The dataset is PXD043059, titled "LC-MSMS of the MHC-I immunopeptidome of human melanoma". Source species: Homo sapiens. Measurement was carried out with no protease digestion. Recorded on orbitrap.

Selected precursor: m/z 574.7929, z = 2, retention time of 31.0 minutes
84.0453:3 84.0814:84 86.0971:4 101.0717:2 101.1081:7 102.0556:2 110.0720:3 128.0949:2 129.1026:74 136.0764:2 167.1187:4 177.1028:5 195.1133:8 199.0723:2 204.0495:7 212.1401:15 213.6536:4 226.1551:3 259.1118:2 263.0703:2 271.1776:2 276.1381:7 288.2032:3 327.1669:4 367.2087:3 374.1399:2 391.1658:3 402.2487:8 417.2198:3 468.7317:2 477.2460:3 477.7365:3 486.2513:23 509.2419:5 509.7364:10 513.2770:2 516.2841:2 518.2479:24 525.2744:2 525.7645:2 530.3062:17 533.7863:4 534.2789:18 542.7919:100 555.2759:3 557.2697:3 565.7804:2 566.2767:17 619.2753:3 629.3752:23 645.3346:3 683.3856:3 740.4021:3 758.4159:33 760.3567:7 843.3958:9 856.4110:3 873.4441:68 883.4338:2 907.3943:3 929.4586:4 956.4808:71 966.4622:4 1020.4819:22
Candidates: {"KM[Oxidation]DEVQNRI": 0.99}
PTMs: oxidation on M2; Mass error: +4.9 ppm; Bond coverage: 8 of 8; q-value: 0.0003; Protein: Tudor domain-containing protein 7 (TDRD7, Q8NHU6); Protein positions: 233-241; Precursor neutral mass: 1147.571 Da
Marked peaks:
mz,ion
84.05,imm(E-H2O)
84.08,imm(K-NH3)
86.10,imm(L/I)
101.07,imm(Q)
101.11,a1
102.06,imm(E)
212.14,b2-CH4SO
259.11,b2-NH3
271.18,y2-NH3
276.14,b2
288.20,y2
327.17,b3-CH4SO
374.14,b3-NH3
391.17,b3
402.25,y3
509.24,b8++
513.28,y4-NH3
530.31,y4
542.79,prec-CH4SO++
555.28,b5-CH4SO
565.78,prec-H2O++
566.28,prec-NH3++
619.28,b5
629.38,y5
740.40,y6-H2O
758.42,y6
856.41,y7-NH3
873.44,y7
956.48,y8-CH4SO
1020.48,y8